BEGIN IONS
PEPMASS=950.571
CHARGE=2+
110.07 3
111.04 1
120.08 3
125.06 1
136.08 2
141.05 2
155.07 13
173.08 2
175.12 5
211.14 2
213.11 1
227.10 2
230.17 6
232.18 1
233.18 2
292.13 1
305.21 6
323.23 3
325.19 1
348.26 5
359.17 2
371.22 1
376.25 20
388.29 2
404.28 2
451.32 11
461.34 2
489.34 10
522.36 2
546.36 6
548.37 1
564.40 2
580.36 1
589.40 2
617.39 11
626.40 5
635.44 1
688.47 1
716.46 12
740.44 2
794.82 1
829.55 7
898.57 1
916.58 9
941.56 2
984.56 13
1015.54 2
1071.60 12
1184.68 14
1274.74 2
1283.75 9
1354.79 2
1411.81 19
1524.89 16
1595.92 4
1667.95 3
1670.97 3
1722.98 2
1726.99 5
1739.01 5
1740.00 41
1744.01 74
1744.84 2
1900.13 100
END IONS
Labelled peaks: 175.12 = y1 +R | 626.40 = y6 | 740.44 = y7 +N | 984.56 = y9 +PF | 1071.60 = y10 +S | 1184.68 = y11 +L | 1283.75 = y12 +V | 1354.79 = y13 +A | 1411.81 = y14 +G | 1524.89 = y15 +L | 376.25 = b1 +[+304.2071]-A | 489.34 = b2 +L | 546.36 = b3 +G | 617.39 = b4 +A | 716.46 = b5 +V | 829.55 = b6 +L | 916.58 = b7 +S | 1274.74 = b10 +PFN | 898.57 = b7-H2O | 1595.92 = b14-NH3 | 348.26 = a1 | 461.34 = a2 | 589.40 = a4 | 688.47 = a5 | 941.56 = precursor-H2O(2+) | 1900.13 = precursor | 325.19 = internal NPL | 359.17 = internal PFN | 120.08 = imm(F) | 305.21 = whole tag
First choice: [+304.2071]-ALGAVLSPFNPLAGLR, probability 99%
Chemical formula: C82[13C]7H147N21[15N]2O22
Calculated monoisotopic mass: 1899.1267 Da
Bonds covered: 10 of 15
From protein: 1-acylglycerol-3-phosphate O-acyltransferase ABHD5 (ABHD5, A0A9F2N5P6)
Taxon: Python bivittatus
Measured neutral mass: 1899.127 Da
Order taken from the database: P8-F9, P11-L15

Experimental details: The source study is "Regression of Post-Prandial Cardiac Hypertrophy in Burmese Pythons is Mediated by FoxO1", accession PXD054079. The analysed material came from Python bivittatus. Sample conditions: material: heart ventricle tissue; mixed: pooled feeding timepoints (TMT multiplex). Protease: trypsin. The instrument was Q Exactive HF-X. The software merged each recognised isotope cluster into one peak at charge 1.